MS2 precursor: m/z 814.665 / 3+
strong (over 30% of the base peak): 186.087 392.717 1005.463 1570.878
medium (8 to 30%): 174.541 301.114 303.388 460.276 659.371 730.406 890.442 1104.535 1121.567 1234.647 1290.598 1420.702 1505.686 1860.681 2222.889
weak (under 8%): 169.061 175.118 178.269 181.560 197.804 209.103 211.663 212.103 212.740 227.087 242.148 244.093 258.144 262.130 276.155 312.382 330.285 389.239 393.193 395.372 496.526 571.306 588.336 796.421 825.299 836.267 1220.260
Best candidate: NADMSDDM[+15.9949]QQDAVDC[+57.0215]AAQALEK
Conf.: likely
Close rivals: NADM[+15.9949]SDDMQQDAVDC[+57.0215]AAQALEK - unlikely
The doubt is over which residue is modified.
Measured neutral mass: 2440.973 Da
Fragment ions for the first candidate:
m/z 169.061: b2-NH3
m/z 186.087: b2
m/z 244.093: internal-QD
m/z 258.144: y2-H2O
m/z 276.155: y2
m/z 301.114: b3
m/z 389.239: y3
m/z 460.276: y4
m/z 571.306: y5-NH3
m/z 588.336: y5
m/z 659.371: y6
m/z 730.406: y7
m/z 890.442: y8
m/z 1005.463: y9
m/z 1104.535: y10
m/z 1290.598: y12

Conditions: In terms of species, the sample is from Schistosoma mansoni. Sample details: material: esophageal fragment of adult worm; time: adult, 45 days after mouse infection. The proteins had been digested by trypsin. Recorded on Q Exactive HF.